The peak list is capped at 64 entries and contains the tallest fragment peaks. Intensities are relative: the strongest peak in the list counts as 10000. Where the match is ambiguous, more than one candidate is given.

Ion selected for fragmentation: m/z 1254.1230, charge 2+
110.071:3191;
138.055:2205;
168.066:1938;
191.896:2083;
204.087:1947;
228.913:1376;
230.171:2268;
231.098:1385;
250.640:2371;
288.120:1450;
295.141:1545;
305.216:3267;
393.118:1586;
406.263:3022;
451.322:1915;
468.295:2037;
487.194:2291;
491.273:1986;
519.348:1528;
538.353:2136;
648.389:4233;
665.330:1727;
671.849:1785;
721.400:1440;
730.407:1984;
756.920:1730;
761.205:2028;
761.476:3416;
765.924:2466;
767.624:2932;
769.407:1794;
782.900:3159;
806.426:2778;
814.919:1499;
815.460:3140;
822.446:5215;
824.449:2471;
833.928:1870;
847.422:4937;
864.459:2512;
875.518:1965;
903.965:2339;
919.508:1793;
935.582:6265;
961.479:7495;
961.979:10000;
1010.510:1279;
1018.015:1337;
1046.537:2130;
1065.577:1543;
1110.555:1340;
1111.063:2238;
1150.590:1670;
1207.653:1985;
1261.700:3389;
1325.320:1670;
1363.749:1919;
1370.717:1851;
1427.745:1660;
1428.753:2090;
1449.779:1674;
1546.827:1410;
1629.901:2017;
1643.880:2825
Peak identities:
231.098  y2+
288.120  y3+
406.263  b1+
519.348  b2+
648.389  b3+
761.476  b4+
875.518  b5+
1207.653  b9+
1370.717  b10+
1427.745  b11+
782.900  b12++
847.422  b13++
903.965  b14++
961.479  b15++
1018.015  b16++
1046.537  b17++
1110.555  b18++
487.194  int YGHE
110.071  imm. H
305.216  cleaved tag
961.979  b15++ isotope
1111.063  b18++ isotope
1428.753  b11+ isotope
Top hit: (tmtpro)-TIELNSTGSYGHELDLGQGPD
Posterior probability: 0.99
Modifications: a TMTpro tag on the N-terminus
Precursor error: +6.6 ppm
Order not fixed by the main ion series: S6-S9, P20-D21

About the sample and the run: The biological material was derived from Mus musculus. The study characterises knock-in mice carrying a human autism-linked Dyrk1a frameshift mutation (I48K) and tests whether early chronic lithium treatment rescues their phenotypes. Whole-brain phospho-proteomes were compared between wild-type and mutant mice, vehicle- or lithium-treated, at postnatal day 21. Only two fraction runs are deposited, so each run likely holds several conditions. Whole brains snap-frozen, trypsin-digested, fractionated by solid-phase extraction; phosphopeptides enriched by site-specific antibody immunoaffinity (protein A beads); LC-MS/MS on Orbitrap Fusion. Conditions of this sample: material: whole brain; time: postnatal day 21; extract: phosphopeptide immunoaffinity enrichment. Enzyme: trypsin. The instrument in this experiment was Orbitrap Fusion; ions were fragmented by HCD.